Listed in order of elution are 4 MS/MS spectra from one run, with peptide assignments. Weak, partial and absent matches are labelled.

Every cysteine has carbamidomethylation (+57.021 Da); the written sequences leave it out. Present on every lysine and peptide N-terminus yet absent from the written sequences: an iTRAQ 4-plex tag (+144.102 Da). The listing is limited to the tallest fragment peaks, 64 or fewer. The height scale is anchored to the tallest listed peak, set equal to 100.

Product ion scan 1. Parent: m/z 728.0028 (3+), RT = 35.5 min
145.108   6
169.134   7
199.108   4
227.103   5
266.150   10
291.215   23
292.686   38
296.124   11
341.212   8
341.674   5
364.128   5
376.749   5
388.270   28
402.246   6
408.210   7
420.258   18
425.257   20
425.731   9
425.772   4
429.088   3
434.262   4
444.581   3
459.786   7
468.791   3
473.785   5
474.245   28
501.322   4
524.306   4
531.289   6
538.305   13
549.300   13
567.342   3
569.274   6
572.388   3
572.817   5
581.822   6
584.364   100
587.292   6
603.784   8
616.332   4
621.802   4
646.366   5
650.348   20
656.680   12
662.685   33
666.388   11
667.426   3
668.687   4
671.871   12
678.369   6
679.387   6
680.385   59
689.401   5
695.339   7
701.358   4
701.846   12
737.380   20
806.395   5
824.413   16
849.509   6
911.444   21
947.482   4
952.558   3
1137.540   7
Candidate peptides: {"SRLT[Phospho]PVS[Phospho]PESSSTEEK": 0.95}
Ions assigned: 584.364 is b4-H3PO4, 292.686 is b4-H3PO4^2+, 474.245 is b7-H3PO4^2+, 291.215 is y1, 911.444 is y7, 650.348 is y4, 737.380 is y5, 420.258 is y2, 824.413 is y6, 549.300 is y3, 701.846 is y12-H3PO4^2+, 266.150 is y3-H2O^2+, 603.784 is y10-H3PO4^2+, 341.212 is b5-H3PO4^2+, 695.339 is precursor-H3PO4^3+, 1137.540 is y9, 402.246 is y2-H2O, 569.274 is y9^2+, 587.292 is b9-H3PO4^2+, 531.289 is y3-H2O, 145.108 is cleaved tag, 341.674 is b4^2+, 227.103 is internal PE, 806.395 is y6-H2O, 364.128 is internal PVS[Phospho], 947.482 is b7-H3PO4, 501.322 is b3, 199.108 is internal PE-CO

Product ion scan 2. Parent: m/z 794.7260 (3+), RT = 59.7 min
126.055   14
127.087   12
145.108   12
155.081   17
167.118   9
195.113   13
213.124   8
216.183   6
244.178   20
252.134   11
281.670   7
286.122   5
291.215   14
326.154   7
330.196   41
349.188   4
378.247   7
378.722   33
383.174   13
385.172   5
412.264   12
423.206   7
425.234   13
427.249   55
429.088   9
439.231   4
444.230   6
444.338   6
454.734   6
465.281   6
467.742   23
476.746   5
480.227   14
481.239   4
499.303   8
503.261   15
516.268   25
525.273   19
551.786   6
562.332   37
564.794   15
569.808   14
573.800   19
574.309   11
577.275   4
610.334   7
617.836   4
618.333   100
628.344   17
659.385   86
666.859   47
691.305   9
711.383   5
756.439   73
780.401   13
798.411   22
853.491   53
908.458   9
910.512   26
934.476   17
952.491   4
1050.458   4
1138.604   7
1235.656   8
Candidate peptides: {"VPASETS[Phospho]PGPPPMGPPPPSSK": 0.70, "VPASET[Phospho]SPGPPPMGPPPPSSK": 0.30}
Too few site-determining ions to place the modification firmly.
Ions assigned for the first candidate: 618.333 is y11^2+, 659.385 is y5, 756.439 is y6, 427.249 is y7^2+, 853.491 is y7, 666.859 is y12^2+, 330.196 is y5^2+, 562.332 is y4, 378.722 is y6^2+, 910.512 is y8, 798.411 is b7-H3PO4, 244.178 is b1, 628.344 is b5, 155.081 is internal PG, 291.215 is y1, 569.808 is y10^2+, 480.227 is internal PPPMG, 195.113 is internal PP, 383.174 is internal PPMG, 412.264 is b3, 127.087 is internal PG-CO, 145.108 is cleaved tag, 252.134 is internal PGP, 167.118 is internal PP-CO, 1235.656 is y11, 499.303 is b4, 1138.604 is y10, 423.206 is internal PPPM, 326.154 is internal PPM, 610.334 is b5-H2O, 378.247 is y2, 281.670 is y4^2+, 216.183 is a1, 465.281 is y3, 385.172 is internal PASE, 711.383 is b6-H2O, 286.122 is internal PMG, 952.491 is b9-H3PO4, 349.188 is internal PGPP, 1050.458 is b9, 481.239 is internal PPPMG M+1, 577.275 is internal PGPPPM

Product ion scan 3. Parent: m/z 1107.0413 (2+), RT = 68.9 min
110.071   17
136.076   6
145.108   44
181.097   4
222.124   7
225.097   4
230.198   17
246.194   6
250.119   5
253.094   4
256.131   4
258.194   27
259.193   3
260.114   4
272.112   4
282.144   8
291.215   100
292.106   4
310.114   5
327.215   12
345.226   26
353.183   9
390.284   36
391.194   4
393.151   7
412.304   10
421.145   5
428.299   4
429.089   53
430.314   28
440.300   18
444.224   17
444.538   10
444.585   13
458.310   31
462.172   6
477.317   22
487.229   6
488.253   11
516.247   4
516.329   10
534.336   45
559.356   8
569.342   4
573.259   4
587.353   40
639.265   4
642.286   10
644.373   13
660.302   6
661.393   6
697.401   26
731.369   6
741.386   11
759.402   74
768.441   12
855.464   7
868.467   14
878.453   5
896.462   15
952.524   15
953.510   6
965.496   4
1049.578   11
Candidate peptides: {"LSLEGDHS[Phospho]TPPSAYGSVK": 0.50, "LSLEGDHST[Phospho]PPSAYGSVK": 0.50}
Too few site-determining ions to place the modification firmly.
Ions assigned for the first candidate: 291.215 is y1, 759.402 is b6, 534.336 is y4, 145.108 is cleaved tag, 587.353 is b4, 390.284 is y2, 458.310 is b3, 430.314 is a3, 258.194 is b1, 697.401 is y5, 345.226 is b2, 477.317 is y3, 440.300 is b3-H2O, 230.198 is a1, 110.071 is imm H, 896.462 is b7, 952.524 is y8, 868.467 is a7, 644.373 is b5, 327.215 is b2-H2O, 768.441 is y6, 1049.578 is y9, 741.386 is b6-H2O, 516.329 is y4-H2O, 353.183 is internal PPSA, 282.144 is internal PPS, 559.356 is a4, 855.464 is y7, 136.076 is imm Y, 878.453 is b7-H2O, 310.114 is internal GDH, 516.247 is internal PPSAY, 573.259 is internal PPSAYG, 253.094 is internal DH, 569.342 is b4-H2O, 256.131 is internal PSA, 225.097 is internal DH-CO, 259.193 is b1 M+1

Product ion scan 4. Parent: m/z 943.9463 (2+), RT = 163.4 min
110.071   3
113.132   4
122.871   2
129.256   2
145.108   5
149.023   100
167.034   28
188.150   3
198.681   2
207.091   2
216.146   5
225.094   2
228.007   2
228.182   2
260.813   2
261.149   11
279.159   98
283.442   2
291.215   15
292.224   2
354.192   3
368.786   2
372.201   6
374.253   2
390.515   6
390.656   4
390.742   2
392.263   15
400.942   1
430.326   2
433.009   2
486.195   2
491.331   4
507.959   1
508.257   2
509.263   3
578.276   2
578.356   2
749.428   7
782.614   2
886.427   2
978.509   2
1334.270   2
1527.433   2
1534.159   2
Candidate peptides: {"ASS[Phospho]HSSQTQGGGSVTK": 0.45, "AS[Phospho]SHSSQTQGGGSVTK": 0.20, "ASSHS[Phospho]SQTQGGGSVTK": 0.15, "ASSHSS[Phospho]QTQGGGSVTK": 0.15}
Too few site-determining ions to place the modification firmly.
Ions assigned for the first candidate: 392.263 is y2, 291.215 is y1, 749.428 is y7, 372.201 is b3-H3PO4, 145.108 is cleaved tag, 216.146 is b1, 491.331 is y3, 188.150 is a1, 110.071 is imm H, 509.263 is b4-H3PO4, 292.224 is y1 M+1, 578.356 is y4, 374.253 is y2-H2O

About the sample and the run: The sample analysed here came from Homo sapiens. Quantitative phosphoproteomics comparing a metastatic clone of the colorectal cancer cell line HCT116 with its non-metastatic parent clone. Conditions of this sample: strain: HCT116; material: cells; extract: IMAC phosphopeptide enrichment; itraq mix: metastatic clone (116, 117) and non-metastatic parent clone (114, 115). Enzyme: trypsin. Instrument: LTQ Orbitrap Velos.